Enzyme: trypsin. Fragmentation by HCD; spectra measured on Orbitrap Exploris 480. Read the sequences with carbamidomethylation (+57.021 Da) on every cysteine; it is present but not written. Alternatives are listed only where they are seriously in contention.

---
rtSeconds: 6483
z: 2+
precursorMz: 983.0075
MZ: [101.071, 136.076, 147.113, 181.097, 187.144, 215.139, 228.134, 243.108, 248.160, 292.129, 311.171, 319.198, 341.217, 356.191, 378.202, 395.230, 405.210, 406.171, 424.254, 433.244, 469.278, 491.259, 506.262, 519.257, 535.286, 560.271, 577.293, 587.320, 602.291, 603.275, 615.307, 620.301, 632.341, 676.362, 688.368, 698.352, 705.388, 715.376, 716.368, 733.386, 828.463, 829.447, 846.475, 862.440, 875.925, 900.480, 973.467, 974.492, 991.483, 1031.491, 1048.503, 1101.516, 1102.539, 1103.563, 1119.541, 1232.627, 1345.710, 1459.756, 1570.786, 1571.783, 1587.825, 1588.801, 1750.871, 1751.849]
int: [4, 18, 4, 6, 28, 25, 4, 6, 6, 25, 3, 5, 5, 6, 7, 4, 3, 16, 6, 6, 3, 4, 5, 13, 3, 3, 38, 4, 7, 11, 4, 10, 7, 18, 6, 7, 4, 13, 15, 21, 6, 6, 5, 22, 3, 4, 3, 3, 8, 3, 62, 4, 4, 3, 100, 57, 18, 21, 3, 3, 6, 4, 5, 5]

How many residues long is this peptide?
It has 18 residues.

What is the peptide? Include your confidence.
#1 TIYQNLIAGEWVGSNATK (99%)

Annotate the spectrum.
m/z 101.071: imm Q
m/z 136.076: imm Y
m/z 147.113: y1
m/z 187.144: a2
m/z 215.139: b2
m/z 228.134: int. NL
m/z 243.108: int. QN
m/z 248.160: y2
m/z 292.129: int. YQ
m/z 319.198: y3
m/z 341.217: int. NLI
m/z 356.191: int. QNL
m/z 378.202: b3
m/z 405.210: int. IYQ
m/z 406.171: int. YQN
m/z 433.244: y4
m/z 469.278: int. QNLI
m/z 506.262: b4
m/z 519.257: int. IYQN
m/z 560.271: y11 2+
m/z 577.293: y6
m/z 602.291: b5-H2O
m/z 603.275: b5-NH3
m/z 620.301: b5
m/z 676.362: y7
m/z 705.388: a6
m/z 715.376: b6-H2O
m/z 716.368: b6-NH3
m/z 733.386: b6
m/z 828.463: b7-H2O
m/z 829.447: b7-NH3
m/z 846.475: b7
m/z 862.440: y8
m/z 900.480: b8-NH3
m/z 973.467: y9-H2O
m/z 974.492: precursor-NH3 2+
m/z 991.483: y9
m/z 1048.503: y10
m/z 1103.563: b10
m/z 1119.541: y11
m/z 1232.627: y12
m/z 1345.710: y13
m/z 1459.756: y14
m/z 1570.786: y15-NH3
m/z 1571.783: y15-NH3 iso1
m/z 1587.825: y15
m/z 1750.871: y16